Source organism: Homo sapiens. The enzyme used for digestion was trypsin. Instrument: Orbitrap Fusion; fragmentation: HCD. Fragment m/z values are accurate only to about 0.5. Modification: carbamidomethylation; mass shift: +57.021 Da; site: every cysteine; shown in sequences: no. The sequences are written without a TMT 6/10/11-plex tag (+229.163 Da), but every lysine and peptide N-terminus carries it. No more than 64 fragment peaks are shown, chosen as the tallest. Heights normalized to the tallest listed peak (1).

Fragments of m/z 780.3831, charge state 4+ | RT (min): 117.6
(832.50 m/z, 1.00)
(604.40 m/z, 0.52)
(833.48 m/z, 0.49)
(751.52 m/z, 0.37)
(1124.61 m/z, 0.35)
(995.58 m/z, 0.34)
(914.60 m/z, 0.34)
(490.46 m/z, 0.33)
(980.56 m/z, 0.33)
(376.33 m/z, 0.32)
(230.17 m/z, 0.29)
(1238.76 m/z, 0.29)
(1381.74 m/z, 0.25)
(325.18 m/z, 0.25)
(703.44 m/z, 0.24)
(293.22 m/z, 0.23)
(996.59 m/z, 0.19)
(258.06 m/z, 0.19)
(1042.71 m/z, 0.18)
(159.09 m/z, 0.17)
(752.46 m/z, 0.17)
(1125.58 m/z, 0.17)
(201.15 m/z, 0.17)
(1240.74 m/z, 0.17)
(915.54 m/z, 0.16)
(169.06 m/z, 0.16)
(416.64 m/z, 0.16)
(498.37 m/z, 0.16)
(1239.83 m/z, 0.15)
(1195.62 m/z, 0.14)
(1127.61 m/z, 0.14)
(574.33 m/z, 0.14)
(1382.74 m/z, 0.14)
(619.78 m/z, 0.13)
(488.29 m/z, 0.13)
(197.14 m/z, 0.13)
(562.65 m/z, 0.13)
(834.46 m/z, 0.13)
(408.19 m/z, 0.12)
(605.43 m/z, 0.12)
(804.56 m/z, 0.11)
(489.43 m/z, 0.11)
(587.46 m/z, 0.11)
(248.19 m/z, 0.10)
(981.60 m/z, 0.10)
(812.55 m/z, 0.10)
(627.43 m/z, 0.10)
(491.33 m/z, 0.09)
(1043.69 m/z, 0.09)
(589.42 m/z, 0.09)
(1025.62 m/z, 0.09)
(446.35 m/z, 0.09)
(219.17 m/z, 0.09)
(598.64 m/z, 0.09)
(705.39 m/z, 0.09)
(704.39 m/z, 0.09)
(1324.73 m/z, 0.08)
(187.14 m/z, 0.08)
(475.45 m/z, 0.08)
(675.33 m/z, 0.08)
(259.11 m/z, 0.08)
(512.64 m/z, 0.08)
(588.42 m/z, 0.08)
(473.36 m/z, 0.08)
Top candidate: SEQEEYEAEGIAWEPVQYFNNK 0.99
PTMs: only the fixed ones | Elemental formula: C135[13C]8H206N30[15N]2O46 | Share of listed intensity explained: 63% | Species: Homo sapiens | Neutral mass: 3117.503 Da
Fragment matches: {"376.33": "y1", "446.35": "b2", "473.36": "y2-NH3", "490.46": "y2", "491.33": "y2 isotope", "574.33": "b3", "587.46": "y3-NH3", "604.40": "y3", "605.43": "y3 isotope", "703.44": "b4", "704.39": "b4 isotope", "751.52": "y4", "752.46": "y4 isotope", "832.50": "b5", "833.48": "b5 isotope", "914.60": "y5", "915.54": "y5 isotope", "980.56": "b15-H2O++", "995.58": "b6", "996.59": "b6 isotope", "1025.62": "y6-NH3", "1042.71": "y6", "1043.69": "y6 isotope", "1124.61": "b7", "1125.58": "b7 isotope", "1195.62": "b8", "1238.76": "y8", "1239.83": "y8 isotope", "1324.73": "b9", "1381.74": "b10", "1382.74": "b10 isotope"}